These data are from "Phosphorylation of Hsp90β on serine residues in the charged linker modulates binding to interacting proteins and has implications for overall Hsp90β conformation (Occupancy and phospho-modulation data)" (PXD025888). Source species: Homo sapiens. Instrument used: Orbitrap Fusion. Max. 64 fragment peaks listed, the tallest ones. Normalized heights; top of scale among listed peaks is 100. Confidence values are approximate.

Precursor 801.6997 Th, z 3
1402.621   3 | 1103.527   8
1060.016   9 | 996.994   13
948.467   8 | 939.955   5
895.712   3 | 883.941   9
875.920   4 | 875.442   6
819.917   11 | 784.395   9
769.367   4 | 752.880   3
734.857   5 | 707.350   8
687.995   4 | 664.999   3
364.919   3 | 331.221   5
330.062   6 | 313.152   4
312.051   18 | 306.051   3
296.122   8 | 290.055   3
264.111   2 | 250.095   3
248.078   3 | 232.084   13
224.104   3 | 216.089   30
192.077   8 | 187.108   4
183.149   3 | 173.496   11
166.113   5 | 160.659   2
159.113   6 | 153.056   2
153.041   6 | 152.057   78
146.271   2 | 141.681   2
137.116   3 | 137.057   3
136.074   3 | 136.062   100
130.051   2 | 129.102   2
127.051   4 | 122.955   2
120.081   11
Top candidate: none found
Measured neutral mass: 2402.077 Da